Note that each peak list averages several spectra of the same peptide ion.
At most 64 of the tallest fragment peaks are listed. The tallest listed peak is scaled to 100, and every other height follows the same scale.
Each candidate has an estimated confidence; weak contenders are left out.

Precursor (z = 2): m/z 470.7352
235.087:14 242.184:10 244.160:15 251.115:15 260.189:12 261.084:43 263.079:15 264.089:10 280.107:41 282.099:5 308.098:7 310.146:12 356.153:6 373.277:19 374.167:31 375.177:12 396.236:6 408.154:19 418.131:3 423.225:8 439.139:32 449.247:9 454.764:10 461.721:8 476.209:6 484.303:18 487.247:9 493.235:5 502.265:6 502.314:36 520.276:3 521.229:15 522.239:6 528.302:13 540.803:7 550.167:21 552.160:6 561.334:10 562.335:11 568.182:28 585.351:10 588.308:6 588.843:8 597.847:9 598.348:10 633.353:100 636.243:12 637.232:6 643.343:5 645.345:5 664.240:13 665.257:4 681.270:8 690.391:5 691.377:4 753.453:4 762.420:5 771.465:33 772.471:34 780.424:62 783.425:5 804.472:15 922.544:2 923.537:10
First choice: C[Carbamidomethyl]FMELLK
Confidence in the match: high, 99%
PTMs: carbamidomethylation on C1
Share of listed intensity explained: 59%
Backbone bonds with an ion: 5 of 6
Marked peaks:
235.087 14 unknown
242.184 10 y2-H2O
244.160 15 unknown
251.115 15 unknown
260.189 12 y2
261.084 43 internal ME
263.079 15 unknown
264.089 10 unknown
280.107 41 a2
282.099 5 unknown
308.098 7 b2
310.146 12 unknown
356.153 6 internal MEL-H2O
373.277 19 y3
374.167 31 internal MEL
375.177 12 internal MEL isotope
396.236 6 unknown
408.154 19 internal FME
418.131 3 unknown
423.225 8 unknown
439.139 32 b3
449.247 9 unknown
454.764 10 unknown
461.721 8 prec-H2O^2
476.209 6 unknown
484.303 18 y4-H2O
487.247 9 internal MELL
493.235 5 unknown
502.265 6 unknown
502.314 36 y4
520.276 3 unknown
521.229 15 internal FMEL
522.239 6 internal FMEL isotope
528.302 13 unknown
540.803 7 unknown
550.167 21 b4-H2O
552.160 6 unknown
561.334 10 unknown
562.335 11 unknown
568.182 28 b4
585.351 10 unknown
588.308 6 unknown
588.843 8 unknown
597.847 9 unknown
598.348 10 unknown
633.353 100 y5
636.243 12 unknown
637.232 6 unknown
643.343 5 unknown
645.345 5 unknown
664.240 13 unknown
665.257 4 unknown
681.270 8 b5
690.391 5 unknown
691.377 4 unknown
753.453 4 unknown
762.420 5 y6-H2O
771.465 33 unknown
772.471 34 unknown
780.424 62 y6
783.425 5 unknown
804.472 15 unknown
922.544 2 unknown
923.537 10 unknown

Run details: Taxonomy: Zea mays. These are CID spectra.